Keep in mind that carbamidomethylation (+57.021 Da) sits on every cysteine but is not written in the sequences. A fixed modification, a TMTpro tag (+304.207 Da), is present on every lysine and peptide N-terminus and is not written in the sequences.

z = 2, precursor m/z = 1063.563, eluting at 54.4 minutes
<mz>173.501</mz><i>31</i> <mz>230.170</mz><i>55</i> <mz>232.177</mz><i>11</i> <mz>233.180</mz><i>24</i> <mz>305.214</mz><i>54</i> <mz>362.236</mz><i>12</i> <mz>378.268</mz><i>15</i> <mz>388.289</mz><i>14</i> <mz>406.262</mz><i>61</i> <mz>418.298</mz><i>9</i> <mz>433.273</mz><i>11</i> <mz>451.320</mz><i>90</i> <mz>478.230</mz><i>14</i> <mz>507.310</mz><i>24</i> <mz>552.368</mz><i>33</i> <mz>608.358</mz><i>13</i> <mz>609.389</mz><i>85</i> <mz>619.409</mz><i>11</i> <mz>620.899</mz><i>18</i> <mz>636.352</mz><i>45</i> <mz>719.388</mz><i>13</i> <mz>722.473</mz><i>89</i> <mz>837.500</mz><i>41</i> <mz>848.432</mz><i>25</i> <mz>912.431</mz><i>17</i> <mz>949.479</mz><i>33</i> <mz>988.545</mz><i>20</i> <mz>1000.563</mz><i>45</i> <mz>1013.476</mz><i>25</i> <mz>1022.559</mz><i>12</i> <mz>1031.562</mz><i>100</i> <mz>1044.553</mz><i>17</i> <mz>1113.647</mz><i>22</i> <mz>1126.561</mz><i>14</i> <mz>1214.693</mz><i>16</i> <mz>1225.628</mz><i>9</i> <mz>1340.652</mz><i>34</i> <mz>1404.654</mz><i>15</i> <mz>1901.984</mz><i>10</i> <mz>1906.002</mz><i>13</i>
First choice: TTEM(ox)ETIYDLGTK
Reliability: 0.99
PTMs: oxidation on M4; Calculated monoisotopic mass: 2125.1110 Da; Explained intensity: 76%; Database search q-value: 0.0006; Protein's organism: Rattus norvegicus; Order not fixed by the main ion series: M4-E5
Marked peaks:
y1	451.320
y2	552.368
y3	609.389
y4	722.473
y5	837.500
y6	1000.563
y7	1113.647
y8	1214.693
b1	406.262
b2	507.310
b3	636.352
b5	912.431
b6	1013.476
b7	1126.561
b9	1404.654
b4-CH4SO	719.388
b5-CH4SO	848.432
b6-CH4SO	949.479
b8-CH4SO	1225.628
b9-CH4SO	1340.652
a1	378.268
a3	608.358
precursor-CH4SO^2	1031.562
tag ion	305.214

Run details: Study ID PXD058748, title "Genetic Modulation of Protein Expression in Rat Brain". The sample was taken from Rattus norvegicus. The proteins had been digested by trypsin. Precursors were fragmented using HCD; instrument: Orbitrap Fusion.